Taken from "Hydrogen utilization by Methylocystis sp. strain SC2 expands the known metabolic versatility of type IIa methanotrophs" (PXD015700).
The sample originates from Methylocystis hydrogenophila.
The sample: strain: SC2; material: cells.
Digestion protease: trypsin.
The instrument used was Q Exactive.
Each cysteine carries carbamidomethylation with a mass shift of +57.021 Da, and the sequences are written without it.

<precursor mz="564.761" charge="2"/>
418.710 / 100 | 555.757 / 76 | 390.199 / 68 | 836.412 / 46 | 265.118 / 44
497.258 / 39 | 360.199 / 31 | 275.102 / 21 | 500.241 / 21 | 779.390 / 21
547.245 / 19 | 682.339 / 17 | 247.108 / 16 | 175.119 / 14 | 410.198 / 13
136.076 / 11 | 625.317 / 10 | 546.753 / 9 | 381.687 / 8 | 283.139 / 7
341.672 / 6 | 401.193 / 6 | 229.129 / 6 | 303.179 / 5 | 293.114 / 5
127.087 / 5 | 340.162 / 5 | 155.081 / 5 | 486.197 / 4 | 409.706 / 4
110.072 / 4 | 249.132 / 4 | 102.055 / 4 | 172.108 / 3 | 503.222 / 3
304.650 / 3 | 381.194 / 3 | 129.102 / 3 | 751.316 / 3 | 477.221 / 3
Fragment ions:
a1 102.055
immonium H 110.072
GP-CO internal 127.087
immonium Y 136.076
GP internal 155.081
y1 175.119
a2 265.118
b2-H2O 275.102
PGQ internal 283.139
b2 293.114
y2 303.179
y5-NH3²⁺ 304.650
GPGQ internal 340.162
y6²⁺ 341.672
y3 360.199
y7-NH3²⁺ 381.687
y7²⁺ 390.199
y8-NH3²⁺ 410.198
y8²⁺ 418.710
PGQHG internal 477.221
b5-H2O 486.197
y4 497.258
y9²⁺ 500.241
p-H2O²⁺ 555.757
y5 625.317
y6 682.339
b7-H2O 751.316
y7 779.390
y8 836.412
Proposed sequence: EYGPGQHGQR (99%)
PTMs: none
Molecular formula: C47H69N17O16
Theoretical neutral mass: 1127.5108 Da
Share of listed intensity explained: 89%
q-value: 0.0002
Order not shown by the fragments: none